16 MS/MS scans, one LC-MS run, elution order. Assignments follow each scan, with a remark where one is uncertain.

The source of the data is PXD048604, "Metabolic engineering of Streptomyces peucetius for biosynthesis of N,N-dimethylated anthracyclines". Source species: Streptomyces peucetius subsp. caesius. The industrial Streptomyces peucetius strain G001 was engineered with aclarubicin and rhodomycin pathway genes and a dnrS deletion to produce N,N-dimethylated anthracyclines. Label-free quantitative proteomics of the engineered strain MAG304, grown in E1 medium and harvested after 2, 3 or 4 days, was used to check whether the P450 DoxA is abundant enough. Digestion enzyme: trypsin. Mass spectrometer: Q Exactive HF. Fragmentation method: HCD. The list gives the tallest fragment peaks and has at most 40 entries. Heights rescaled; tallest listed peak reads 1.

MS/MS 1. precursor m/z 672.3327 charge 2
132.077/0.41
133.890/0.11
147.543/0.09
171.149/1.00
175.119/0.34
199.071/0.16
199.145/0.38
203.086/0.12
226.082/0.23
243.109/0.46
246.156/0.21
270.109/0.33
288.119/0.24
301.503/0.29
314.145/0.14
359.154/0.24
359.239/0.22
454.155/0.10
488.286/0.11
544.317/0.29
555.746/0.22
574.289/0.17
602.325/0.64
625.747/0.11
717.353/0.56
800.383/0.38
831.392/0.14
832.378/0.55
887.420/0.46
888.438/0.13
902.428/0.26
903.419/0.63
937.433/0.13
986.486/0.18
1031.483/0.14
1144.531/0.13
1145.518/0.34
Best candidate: VVNQADN[Deamidated]NELAR
Confidence: probable
Chemical formula: C54H90N18O22
Precursor mass error: +2.3 ppm
Ion assignments: 171.149 [a2] | 175.119 [y1] | 199.145 [b2] | 243.109 [internal NQ] | 246.156 [y2] | 314.145 [internal NQA] | 359.239 [y3] | 488.286 [y4] | 602.325 [y5] | 717.353 [y6] | 832.378 [y7] | 903.419 [y8] | 1031.483 [y9] | 1145.518 [y10]

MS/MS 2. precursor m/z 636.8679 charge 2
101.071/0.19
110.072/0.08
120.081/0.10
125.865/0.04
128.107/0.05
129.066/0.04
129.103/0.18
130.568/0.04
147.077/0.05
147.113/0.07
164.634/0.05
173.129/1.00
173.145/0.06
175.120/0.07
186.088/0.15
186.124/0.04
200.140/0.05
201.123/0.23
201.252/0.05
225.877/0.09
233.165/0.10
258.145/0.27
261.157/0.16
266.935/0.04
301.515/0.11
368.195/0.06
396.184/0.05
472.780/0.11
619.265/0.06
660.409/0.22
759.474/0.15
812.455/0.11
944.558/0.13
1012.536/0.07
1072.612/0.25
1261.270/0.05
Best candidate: TVGAGQVTK[Carbamidomethyl]INK
Confidence: likely
Ion assignments: 101.071 [imm(Q)] | 129.066 [internal GA] | 129.103 [y1-H2O] | 147.113 [y1] | 173.129 [a2] | 186.088 [internal GQ] | 201.123 [b2] | 258.145 [b3] | 261.157 [y2] | 368.195 [b5-H2O] | 472.780 [y8 2+] | 660.409 [y5] | 759.474 [y6] | 944.558 [y8] | 1072.612 [y10]

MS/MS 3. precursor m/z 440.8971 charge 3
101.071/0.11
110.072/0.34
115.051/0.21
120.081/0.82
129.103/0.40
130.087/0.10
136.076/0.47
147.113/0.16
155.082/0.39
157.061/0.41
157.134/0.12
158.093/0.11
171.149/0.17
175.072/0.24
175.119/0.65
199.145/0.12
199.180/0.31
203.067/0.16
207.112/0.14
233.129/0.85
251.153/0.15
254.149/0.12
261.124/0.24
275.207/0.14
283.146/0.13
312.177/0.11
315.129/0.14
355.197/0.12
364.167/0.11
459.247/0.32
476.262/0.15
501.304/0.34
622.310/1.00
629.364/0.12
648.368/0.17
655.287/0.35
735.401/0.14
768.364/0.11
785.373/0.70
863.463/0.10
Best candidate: SDPGVSFGAPEKK with an M+2 precursor
Confidence: probable
Chemical formula: C58H91N15O20
Ion assignments: 120.081 [imm(F)] | 129.103 [y1-H2O] | 130.087 [y1-NH3] | 147.113 [y1] | 175.072 [a2] | 203.067 [b2] | 251.153 [y4 2+] | 254.149 [internal PGV] | 275.207 [y2] | 355.197 [internal PEK] | 501.304 [y4] | 629.364 [y6] | 863.463 [y8]

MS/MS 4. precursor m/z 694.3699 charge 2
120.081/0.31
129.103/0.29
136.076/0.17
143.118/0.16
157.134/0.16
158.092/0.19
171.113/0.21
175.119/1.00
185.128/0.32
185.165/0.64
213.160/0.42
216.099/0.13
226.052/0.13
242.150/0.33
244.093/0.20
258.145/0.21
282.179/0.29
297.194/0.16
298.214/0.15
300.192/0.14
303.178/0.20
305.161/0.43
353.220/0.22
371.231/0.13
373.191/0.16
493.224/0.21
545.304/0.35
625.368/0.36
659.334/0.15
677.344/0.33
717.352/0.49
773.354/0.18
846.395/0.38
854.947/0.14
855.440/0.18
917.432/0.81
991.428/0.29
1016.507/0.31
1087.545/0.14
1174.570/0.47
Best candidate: VLSAVAEGDLEQR with an M+1 precursor
Confidence: confident
Chemical formula: C58H99N17O22
Ion assignments: 143.118 [internal AV-CO] | 158.092 [y1-NH3] | 171.113 [internal AV] | 175.119 [y1] | 185.165 [a2] | 213.160 [b2] | 242.150 [internal AVA] | 258.145 [internal SAV] | 282.179 [b3-H2O] | 300.192 [b3] | 303.178 [y2] | 353.220 [b4-H2O] | 371.231 [b4] | 545.304 [y4] | 717.352 [y6] | 846.395 [y7] | 917.432 [y8] | 1016.507 [y9] | 1087.545 [y10] | 1174.570 [y11]

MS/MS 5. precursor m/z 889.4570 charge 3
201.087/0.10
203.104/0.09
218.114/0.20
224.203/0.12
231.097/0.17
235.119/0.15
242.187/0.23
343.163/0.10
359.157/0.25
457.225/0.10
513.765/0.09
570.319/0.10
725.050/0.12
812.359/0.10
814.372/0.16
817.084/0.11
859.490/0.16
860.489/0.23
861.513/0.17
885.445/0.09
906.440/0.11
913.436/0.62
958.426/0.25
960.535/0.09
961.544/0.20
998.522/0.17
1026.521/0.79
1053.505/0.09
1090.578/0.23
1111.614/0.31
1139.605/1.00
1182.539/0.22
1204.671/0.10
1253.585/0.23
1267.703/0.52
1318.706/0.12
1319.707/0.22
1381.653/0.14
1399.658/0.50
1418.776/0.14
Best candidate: EDVERGQVIIKPGSVTPHTEFEAQ
Confidence: probable
Chemical formula: C116H184N32O40
Precursor mass error: +5.4 ppm
Ion assignments: 201.087 [y2-NH3] | 203.104 [internal TE-CO] | 218.114 [y2] | 231.097 [internal TE] | 235.119 [internal PH] | 242.187 [internal IK] | 457.225 [b8 2+] | 513.765 [b9 2+] | 814.372 [b7] | 885.445 [a8] | 913.436 [b8] | 958.426 [y8] | 998.522 [a9] | 1026.521 [b9] | 1111.614 [a10] | 1139.605 [b10] | 1267.703 [b11] | 1381.653 [y13-H2O] | 1399.658 [y13]

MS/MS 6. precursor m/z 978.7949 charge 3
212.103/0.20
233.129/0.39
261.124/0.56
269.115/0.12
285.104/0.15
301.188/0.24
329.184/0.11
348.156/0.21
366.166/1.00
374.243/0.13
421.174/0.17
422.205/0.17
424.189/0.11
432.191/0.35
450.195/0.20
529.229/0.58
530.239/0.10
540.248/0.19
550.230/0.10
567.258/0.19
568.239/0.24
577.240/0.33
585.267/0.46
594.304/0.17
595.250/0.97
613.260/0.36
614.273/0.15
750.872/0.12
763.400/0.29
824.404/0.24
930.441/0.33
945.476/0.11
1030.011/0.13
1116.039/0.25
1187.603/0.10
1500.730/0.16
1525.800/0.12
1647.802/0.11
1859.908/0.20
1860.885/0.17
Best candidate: ATGVDC[Carbamidomethyl]VGDAKPDFPTDLEARDNDQVK with an M+1 precursor
Confidence: probable
Chemical formula: C122H193N35O47S
Ion assignments: 212.103 [b3-H2O] | 301.188 [a4] | 329.184 [b4] | 374.243 [y3] | 529.229 [b11-NH3 2+] | 594.304 [y10 2+] | 750.872 [y13 2+] | 824.404 [y14 2+] | 930.441 [b18 2+] | 945.476 [y8] | 1030.011 [y18 2+] | 1116.039 [y20 2+] | 1187.603 [y10] | 1500.730 [y13] | 1647.802 [y14] | 1859.908 [y16]

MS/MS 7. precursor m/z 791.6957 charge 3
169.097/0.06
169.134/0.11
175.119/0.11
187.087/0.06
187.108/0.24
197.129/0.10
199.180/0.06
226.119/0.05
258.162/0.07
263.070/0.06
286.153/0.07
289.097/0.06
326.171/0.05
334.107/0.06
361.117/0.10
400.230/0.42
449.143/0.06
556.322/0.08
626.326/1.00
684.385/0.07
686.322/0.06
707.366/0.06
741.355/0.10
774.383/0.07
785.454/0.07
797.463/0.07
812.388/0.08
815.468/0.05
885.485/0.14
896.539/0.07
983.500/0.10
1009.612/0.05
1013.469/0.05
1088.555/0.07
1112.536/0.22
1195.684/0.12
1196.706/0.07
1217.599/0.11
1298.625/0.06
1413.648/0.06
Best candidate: VWDERSPLEWDM[Oxidation]ADPEPAGR with an M+1 precursor
Confidence: confident
Chemical formula: C103H150N28O35S
Ion assignments: 169.097 [internal PA] | 175.119 [y1] | 226.119 [internal PAG] | 258.162 [a2] | 263.070 [internal DM[Oxidation]] | 286.153 [b2] | 334.107 [internal DM[Oxidation]A] | 400.230 [y4] | 626.326 [y6] | 686.322 [b5] | 741.355 [y7] | 812.388 [y8] | 983.500 [b8] | 1112.536 [b9] | 1298.625 [b10] | 1413.648 [b11]

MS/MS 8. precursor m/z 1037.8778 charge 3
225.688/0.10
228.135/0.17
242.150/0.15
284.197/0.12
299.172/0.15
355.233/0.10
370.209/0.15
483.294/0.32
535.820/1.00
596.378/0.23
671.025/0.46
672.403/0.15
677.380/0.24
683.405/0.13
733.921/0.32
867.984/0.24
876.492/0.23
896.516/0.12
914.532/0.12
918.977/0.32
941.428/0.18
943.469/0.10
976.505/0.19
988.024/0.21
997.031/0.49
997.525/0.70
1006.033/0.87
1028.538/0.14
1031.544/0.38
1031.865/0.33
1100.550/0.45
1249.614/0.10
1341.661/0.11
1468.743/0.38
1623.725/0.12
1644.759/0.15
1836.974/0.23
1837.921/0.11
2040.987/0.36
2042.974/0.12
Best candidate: LAVQALSSQSN[Deamidated]GSDREIPADRLEVAVLDR with an M+1 precursor
Confidence: probable
Chemical formula: C130H220N40O48
Ion assignments: 228.135 [internal VQ] | 284.197 [b3] | 299.172 [internal AVQ] | 370.209 [internal AVQA] | 483.294 [b5] | 535.820 [y9 2+] | 596.378 [b6] | 672.403 [y6] | 677.380 [y12 2+] | 683.405 [b7] | 733.921 [y13 2+] | 867.984 [y15-NH3 2+] | 876.492 [y15 2+] | 896.516 [y8-H2O] | 914.532 [y8] | 997.031 [y18-H2O 2+] | 997.525 [y18-NH3 2+] | 1006.033 [y18 2+] | 1031.544 [parent-H2O 3+] | 1031.865 [parent-NH3 3+] | 1100.550 [b11] | 1249.614 [y23-NH3 2+] | 1341.661 [y25-NH3 2+] | 1468.743 [b28 2+] | 2040.987 [b20]

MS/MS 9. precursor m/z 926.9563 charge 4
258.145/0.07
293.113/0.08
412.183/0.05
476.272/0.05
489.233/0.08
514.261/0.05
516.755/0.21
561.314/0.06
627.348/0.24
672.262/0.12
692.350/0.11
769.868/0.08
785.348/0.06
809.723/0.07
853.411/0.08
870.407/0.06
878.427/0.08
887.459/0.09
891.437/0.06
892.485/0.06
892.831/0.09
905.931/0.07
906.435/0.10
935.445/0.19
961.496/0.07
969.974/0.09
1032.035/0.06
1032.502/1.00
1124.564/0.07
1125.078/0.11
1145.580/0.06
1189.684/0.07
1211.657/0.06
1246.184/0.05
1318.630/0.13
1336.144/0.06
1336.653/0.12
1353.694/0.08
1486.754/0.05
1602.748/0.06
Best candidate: RVEELPYSQTDFHHAKPVYEMLPGWSEDITK with an M+2 precursor
Confidence: confident
Chemical formula: C168H248N42O51S
Ion assignments: 293.113 [internal YE] | 476.272 [y4] | 489.233 [internal PVYE] | 514.261 [b4] | 516.755 [y9 2+] | 627.348 [b5] | 672.262 [internal PGWSED] | 692.350 [y6] | 809.723 [b20 3+] | 853.411 [b21 3+] | 870.407 [b14 2+] | 878.427 [y7] | 887.459 [b7] | 905.931 [b15 2+] | 906.435 [b15 2+ isotope] | 935.445 [y8] | 969.974 [b16 2+] | 1032.502 [y9] | 1145.580 [y10] | 1318.630 [b11] | 1336.144 [b22 2+] | 1336.653 [b22 2+ isotope] | 1602.748 [b13]

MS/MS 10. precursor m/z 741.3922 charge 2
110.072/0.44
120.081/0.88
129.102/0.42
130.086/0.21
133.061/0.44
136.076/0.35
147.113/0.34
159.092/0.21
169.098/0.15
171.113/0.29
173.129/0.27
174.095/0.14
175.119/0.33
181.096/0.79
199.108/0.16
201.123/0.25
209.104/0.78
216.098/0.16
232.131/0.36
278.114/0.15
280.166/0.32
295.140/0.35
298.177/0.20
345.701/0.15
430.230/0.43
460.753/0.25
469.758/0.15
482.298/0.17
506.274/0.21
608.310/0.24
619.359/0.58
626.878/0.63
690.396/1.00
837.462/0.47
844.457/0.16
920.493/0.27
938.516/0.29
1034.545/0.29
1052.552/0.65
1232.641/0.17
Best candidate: HAPSLLAFTNPTVN
Confidence: confident
Chemical formula: C67H104N18O20
Precursor mass error: +1.6 ppm
Ion assignments: 110.072 [imm(H)] | 120.081 [imm(F)] | 133.061 [y1] | 169.098 [internal AP] | 171.113 [internal PT-CO] | 173.129 [internal SL-CO] | 181.096 [internal PT-H2O] | 199.108 [internal PT] | 201.123 [internal SL] | 209.104 [b2] | 216.098 [internal TN] | 232.131 [y2] | 280.166 [internal PSL-H2O] | 298.177 [internal PSL] | 345.701 [b7 2+] | 430.230 [y4] | 460.753 [b9-H2O 2+] | 469.758 [b9 2+] | 482.298 [internal PSLLA] | 506.274 [b5] | 619.359 [b6] | 690.396 [b7] | 837.462 [b8] | 920.493 [b9-H2O] | 938.516 [b9] | 1034.545 [b10-H2O] | 1052.552 [b10] | 1232.641 [b12-H2O]

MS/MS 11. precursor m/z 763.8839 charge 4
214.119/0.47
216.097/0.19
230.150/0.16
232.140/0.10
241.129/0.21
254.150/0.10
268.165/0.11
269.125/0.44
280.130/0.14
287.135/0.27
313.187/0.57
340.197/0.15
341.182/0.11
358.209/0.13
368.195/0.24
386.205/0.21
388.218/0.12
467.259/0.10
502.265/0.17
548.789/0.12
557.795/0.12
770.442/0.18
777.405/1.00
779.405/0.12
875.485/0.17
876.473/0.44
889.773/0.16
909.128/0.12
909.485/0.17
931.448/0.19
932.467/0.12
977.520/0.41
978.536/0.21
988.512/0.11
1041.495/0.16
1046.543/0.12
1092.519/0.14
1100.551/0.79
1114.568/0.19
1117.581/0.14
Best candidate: GGTAVVLDGVTPPRDDAGC[Carbamidomethyl]VHTVPWFTAR with an M+1 precursor
Confidence: probable
Chemical formula: C134H207N39O41S
Ion assignments: 216.097 [b3] | 269.125 [b4-H2O] | 287.135 [b4] | 358.209 [a5] | 368.195 [b5-H2O] | 386.205 [b5] | 467.259 [b6-H2O] | 548.789 [y9-H2O 2+] | 557.795 [y9 2+] | 777.405 [y6] | 876.473 [y7] | 977.520 [y8] | 1041.495 [y18 2+] | 1114.568 [y9]

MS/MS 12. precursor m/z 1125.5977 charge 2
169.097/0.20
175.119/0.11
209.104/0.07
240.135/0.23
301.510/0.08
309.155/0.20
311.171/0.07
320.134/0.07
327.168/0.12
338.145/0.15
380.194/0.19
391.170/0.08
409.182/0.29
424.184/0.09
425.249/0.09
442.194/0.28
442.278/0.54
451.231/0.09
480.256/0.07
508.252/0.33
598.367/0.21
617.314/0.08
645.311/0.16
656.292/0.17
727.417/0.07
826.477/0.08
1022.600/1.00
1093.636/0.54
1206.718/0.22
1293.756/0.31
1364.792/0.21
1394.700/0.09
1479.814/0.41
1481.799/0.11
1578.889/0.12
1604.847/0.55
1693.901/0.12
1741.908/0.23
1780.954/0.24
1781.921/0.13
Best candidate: ASAPAASDVDASLAPVVEGVPGLR with an M+1 precursor
Confidence: confident
Chemical formula: C97H161N27O34
Ion assignments: 169.097 [internal AP] | 175.119 [y1] | 240.135 [internal APA] | 309.155 [b4-H2O] | 311.171 [internal APAA] | 327.168 [b4] | 380.194 [b5-H2O] | 425.249 [y4-NH3] | 442.194 [internal PAASD] | 442.278 [y4] | 451.231 [b6-H2O] | 598.367 [y6] | 727.417 [y7] | 826.477 [y8] | 1022.600 [y10] | 1093.636 [y11] | 1206.718 [y12] | 1293.756 [y13] | 1364.792 [y14] | 1479.814 [y15] | 1578.889 [y16] | 1693.901 [y17] | 1780.954 [y18]

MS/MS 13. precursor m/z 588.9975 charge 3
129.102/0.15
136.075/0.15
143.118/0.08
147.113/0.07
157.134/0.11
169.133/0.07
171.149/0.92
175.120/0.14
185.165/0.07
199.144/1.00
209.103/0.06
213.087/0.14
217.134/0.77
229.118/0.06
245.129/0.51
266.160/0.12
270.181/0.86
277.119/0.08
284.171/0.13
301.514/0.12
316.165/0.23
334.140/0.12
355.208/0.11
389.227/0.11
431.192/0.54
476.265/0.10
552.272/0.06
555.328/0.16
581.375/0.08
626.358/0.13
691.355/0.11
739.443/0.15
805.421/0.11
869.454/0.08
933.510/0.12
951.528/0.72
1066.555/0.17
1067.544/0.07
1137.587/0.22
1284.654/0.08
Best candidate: VVALPFADPDLASLAHK with an M+1 precursor
Confidence: confident
Chemical formula: C82H130N20O23
Ion assignments: 129.102 [y1-H2O] | 147.113 [y1] | 171.149 [a2] | 199.144 [b2] | 209.103 [internal AH] | 213.087 [internal DP] | 217.134 [internal PF-CO] | 229.118 [internal DL] | 245.129 [internal PF] | 266.160 [y2-H2O] | 270.181 [b3] | 284.171 [y2] | 316.165 [internal PFA] | 334.140 [internal FAD] | 355.208 [y3] | 431.192 [internal PFAD] | 476.265 [y9 2+] | 555.328 [y5] | 626.358 [y6] | 691.355 [y13 2+] | 739.443 [y7] | 933.510 [y9-H2O] | 951.528 [y9] | 1066.555 [y10] | 1137.587 [y11] | 1284.654 [y12]

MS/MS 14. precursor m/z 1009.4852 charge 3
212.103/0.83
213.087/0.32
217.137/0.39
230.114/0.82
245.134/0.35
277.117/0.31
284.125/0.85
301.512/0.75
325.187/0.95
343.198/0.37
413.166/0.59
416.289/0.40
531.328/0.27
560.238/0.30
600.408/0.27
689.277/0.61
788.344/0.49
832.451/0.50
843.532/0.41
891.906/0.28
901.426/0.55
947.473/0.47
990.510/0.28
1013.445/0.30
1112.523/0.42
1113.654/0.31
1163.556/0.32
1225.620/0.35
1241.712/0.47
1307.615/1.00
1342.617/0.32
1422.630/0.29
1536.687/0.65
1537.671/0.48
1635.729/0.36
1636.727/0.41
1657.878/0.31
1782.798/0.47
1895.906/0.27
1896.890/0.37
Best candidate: QTLPADEFEVLFVNDGSTDDTAERLDK with an M+1 precursor
Confidence: probable
Chemical formula: C130H201N33O50
Ion assignments: 212.103 [b2-H2O] | 213.087 [b2-NH3] | 230.114 [b2] | 277.117 [internal EF] | 284.125 [internal PAD] | 325.187 [b3-H2O] | 343.198 [b3] | 413.166 [internal PADE] | 531.328 [y4] | 560.238 [internal PADEF] | 689.277 [internal PADEFE] | 832.451 [y7] | 891.906 [y16 2+] | 947.473 [y8] | 1013.445 [b9-H2O] | 1112.523 [b10-H2O] | 1163.556 [y10] | 1225.620 [b11-H2O] | 1307.615 [y12] | 1422.630 [y13] | 1536.687 [y14] | 1635.729 [y15] | 1636.727 [y15 isotope] | 1782.798 [y16] | 1895.906 [y17]

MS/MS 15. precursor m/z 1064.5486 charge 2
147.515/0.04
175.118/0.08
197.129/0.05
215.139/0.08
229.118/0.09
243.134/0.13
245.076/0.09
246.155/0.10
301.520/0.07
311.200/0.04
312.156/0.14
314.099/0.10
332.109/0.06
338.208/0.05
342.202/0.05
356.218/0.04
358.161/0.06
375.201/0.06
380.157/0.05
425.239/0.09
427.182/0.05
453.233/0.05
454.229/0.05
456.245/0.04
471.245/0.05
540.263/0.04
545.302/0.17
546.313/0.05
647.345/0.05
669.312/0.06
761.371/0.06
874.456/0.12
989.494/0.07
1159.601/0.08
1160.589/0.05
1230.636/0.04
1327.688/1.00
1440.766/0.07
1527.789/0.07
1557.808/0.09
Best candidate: ELLDESLPAGLDITDAVEAR with an M+1 precursor
Confidence: confident
Chemical formula: C91H151N23O35
Ion assignments: 175.118 [y1] | 215.139 [a2] | 229.118 [internal LD] | 243.134 [b2] | 245.076 [internal DE] | 246.155 [y2] | 314.099 [internal DES-H2O] | 332.109 [internal DES] | 338.208 [b3-H2O] | 342.202 [internal LLD] | 356.218 [b3] | 358.161 [internal LDE] | 375.201 [y3] | 453.233 [b4-H2O] | 454.229 [internal PAGLD] | 471.245 [b4] | 545.302 [y5] | 669.312 [b6-H2O] | 761.371 [y7] | 874.456 [y8] | 989.494 [y9] | 1159.601 [y11] | 1230.636 [y12] | 1327.688 [y13] | 1440.766 [y14] | 1527.789 [y15]

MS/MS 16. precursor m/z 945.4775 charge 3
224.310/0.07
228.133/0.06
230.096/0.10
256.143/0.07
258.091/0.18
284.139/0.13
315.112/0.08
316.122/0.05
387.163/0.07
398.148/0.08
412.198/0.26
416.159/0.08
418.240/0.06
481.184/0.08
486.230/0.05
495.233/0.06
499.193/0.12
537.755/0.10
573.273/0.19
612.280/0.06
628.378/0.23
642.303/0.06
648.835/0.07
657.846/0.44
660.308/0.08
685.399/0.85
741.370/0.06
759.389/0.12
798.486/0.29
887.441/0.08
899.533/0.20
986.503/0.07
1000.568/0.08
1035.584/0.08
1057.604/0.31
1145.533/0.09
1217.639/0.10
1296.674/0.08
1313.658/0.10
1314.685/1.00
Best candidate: AGVPWQTFVSNNAM[Oxidation]PC[Carbamidomethyl]GTTIGPITAAR with an M+1 precursor
Confidence: likely
Other contenders: AGVPWQTFVSNN[Deamidated]AM[Oxidation]PC[Carbamidomethyl]GTTIGPITAAR (unlikely); AGVPWQTFVSN[Deamidated]NAM[Oxidation]PC[Carbamidomethyl]GTTIGPITAAR (unlikely)
Ion assignments for the leading candidate: 228.133 [b3] | 230.096 [internal PC[Carbamidomethyl]-CO] | 256.143 [internal PW-CO] | 258.091 [internal PC[Carbamidomethyl]] | 284.139 [internal PW] | 315.112 [internal PC[Carbamidomethyl]G] | 387.163 [internal SNNA] | 412.198 [internal PWQ] | 416.159 [internal PC[Carbamidomethyl]GT] | 418.240 [y4] | 628.378 [y6] | 648.835 [y13-H2O 2+] | 657.846 [y13 2+] | 685.399 [y7] | 798.486 [y8] | 887.441 [b8] | 899.533 [y9] | 986.503 [b9] | 1000.568 [y10] | 1057.604 [y11] | 1217.639 [y12] | 1296.674 [y13-H2O] | 1314.685 [y13]